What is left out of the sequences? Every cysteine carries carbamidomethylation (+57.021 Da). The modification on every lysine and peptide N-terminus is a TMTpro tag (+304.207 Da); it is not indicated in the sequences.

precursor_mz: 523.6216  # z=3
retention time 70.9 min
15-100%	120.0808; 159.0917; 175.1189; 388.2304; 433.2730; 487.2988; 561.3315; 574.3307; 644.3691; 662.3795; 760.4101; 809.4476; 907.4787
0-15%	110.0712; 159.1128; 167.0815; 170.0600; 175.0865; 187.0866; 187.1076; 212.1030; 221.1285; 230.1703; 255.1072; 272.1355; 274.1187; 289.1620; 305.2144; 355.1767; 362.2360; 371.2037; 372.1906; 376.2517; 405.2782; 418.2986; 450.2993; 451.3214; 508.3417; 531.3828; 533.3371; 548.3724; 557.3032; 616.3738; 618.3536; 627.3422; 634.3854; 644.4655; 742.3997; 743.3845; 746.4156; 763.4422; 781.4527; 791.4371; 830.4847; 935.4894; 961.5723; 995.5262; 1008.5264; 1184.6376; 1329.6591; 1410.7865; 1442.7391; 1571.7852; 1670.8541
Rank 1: GAQTFWSVVNR
Confidence in the match: 0.99
Next best: none
Modifications: only the fixed ones
Formula: C65[13C]7H110N18[15N]2O19
Share of listed intensity explained: 80%
Cleavages seen: 10 of 10
Source protein: Huntingtin interacting protein 1 (Hip1, A0ABK0LGQ7)
Residues: 83-93
Protein's organism: Rattus norvegicus
Observed mass: 1567.843 Da
Stretches of unproven order: none
Assigned peaks:
ion	m/z
immonium F	120.0808
y6	760.4101
y5	574.3307
immonium W	159.0917
b3	561.3315
b4-18	644.3691
b4	662.3795
b2	433.2730
y4	487.2988
b5	809.4476
y3	388.2304
y1	175.1189
y7	907.4787
b1	362.2360
y2-17	272.1355
a5	781.4527
a4	634.3854
b5-18	791.4371
a2	405.2782
y2	289.1620
y8	1008.5264
a3	533.3371
y3-17	371.2037
y6-17	743.3845
cleaved tag	305.2144
y6-18	742.3997
int(SV-28)	159.1128
b6	995.5262
int(SV)	187.1076
int(WS)	274.1187
y5-17	557.3032

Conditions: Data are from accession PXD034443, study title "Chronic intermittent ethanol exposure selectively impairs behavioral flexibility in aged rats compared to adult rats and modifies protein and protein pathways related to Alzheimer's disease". The sample under study is from Rattus norvegicus. Sample details: material: hippocampus; time: aged (70 weeks old at start); tmt mix: ethanol gavage and water gavage rats; fraction: 14. Cleaved with trypsin. Measurements were performed with Q Exactive HF as the instrument.